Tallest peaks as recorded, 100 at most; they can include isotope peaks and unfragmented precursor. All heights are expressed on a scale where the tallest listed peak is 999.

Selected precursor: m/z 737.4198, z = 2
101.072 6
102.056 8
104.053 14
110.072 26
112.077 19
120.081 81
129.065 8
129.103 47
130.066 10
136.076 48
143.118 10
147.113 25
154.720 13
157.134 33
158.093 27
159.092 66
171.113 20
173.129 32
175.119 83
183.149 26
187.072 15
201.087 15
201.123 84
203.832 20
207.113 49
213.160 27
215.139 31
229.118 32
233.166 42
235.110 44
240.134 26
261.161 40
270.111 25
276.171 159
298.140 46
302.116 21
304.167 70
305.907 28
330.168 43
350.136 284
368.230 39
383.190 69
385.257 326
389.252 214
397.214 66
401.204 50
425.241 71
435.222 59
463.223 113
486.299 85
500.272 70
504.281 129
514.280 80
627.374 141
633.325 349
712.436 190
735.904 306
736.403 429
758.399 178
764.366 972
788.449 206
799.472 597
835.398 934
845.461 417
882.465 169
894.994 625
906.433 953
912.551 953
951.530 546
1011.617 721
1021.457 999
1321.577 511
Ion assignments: 175.12 (y1), 385.26 (y3), 712.44 (y6), 799.47 (y7), 912.55 (y8), 1011.62 (y9), 235.11 (b2), 350.14 (b3), 463.22 (b4), 158.09 (y1-NH3), 368.23 (y3-NH3), 207.11 (a2), 435.22 (a4), 425.24 (internal LVDP), 120.08 (F immonium)
Candidate peptides:
1. SFDIVLSLVDPLR - confident, 99%
Mass error: +0.8 ppm; Explained intensity: 27%; Protein match: Nrap protein (BN1205_040570, A0A125YV53); Taxon: Toxoplasma gondii

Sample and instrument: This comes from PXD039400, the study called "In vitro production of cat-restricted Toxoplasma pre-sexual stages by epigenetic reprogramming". The study's record names Homo sapiens and Toxoplasma gondii RH. The sample: strain: RH AP2XII-1 mAID / AP2XI-2 mAID; material: infected human foreskin fibroblast cells; genotype: AP2XII-1 and AP2XI-2 conditional double knockdown (auxin-inducible degron); treatment: indole-3-acetic acid (AP2 depletion); time: 48 h; medium: DMEM with 10% fetal bovine serum. The protein sample was treated with trypsin for digestion. Note that the instrument was Q Exactive HF.